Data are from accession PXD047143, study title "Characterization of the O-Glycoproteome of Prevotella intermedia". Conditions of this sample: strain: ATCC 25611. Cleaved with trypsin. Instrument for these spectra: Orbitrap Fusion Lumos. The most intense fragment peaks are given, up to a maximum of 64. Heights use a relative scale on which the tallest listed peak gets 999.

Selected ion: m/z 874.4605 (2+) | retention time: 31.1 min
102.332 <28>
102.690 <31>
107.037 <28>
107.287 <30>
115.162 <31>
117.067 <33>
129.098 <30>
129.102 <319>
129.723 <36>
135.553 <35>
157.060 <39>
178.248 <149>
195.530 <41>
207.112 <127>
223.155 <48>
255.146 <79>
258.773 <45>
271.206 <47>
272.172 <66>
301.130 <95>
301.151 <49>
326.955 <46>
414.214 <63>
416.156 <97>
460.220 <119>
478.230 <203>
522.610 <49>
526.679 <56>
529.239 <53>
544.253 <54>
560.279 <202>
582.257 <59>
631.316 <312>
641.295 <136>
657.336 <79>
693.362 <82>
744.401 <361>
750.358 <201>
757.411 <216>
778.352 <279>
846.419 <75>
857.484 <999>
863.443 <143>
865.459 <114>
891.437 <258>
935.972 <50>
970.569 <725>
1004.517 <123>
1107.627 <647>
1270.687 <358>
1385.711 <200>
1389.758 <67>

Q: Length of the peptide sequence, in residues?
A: 15 amino acid residues.

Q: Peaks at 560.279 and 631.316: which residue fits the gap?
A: The two peaks differ by 71.037; this matches alanine (A), residue mass 71.037.

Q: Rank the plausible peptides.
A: SFKDYHIILASNSPR
Confidence: 99%

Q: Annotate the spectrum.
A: y8 at 857.484, y9 at 970.569, y10 at 1107.627, y7 at 744.401, y11 at 1270.687, y6 at 631.316, b6 at 778.352, b7 at 891.437, y13^2+ at 757.411, b4 at 478.230, y5 at 560.279, a6 at 750.358, y12 at 1385.711, a7 at 863.443, b5 at 641.295, a2 at 207.112, b8 at 1004.517, b4-H2O at 460.220, precursor-H2O^2+ at 865.459, internal DYH at 416.156, internal YH at 301.130, y12^2+ at 693.362, y2-NH3 at 255.146, y2 at 272.172, internal YHI at 414.214, internal KDYH at 544.253, internal DYHI at 529.239

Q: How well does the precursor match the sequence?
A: With a calculated m/z of 874.4599, the error comes to +0.6 ppm.

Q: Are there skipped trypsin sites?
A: 1, after K3.

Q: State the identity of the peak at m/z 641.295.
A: m/z 641.295 is assigned as b5, that is, the first 5 residues (SFKDY), charge 1+.

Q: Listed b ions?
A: b4, b5, b6, b7 and b8.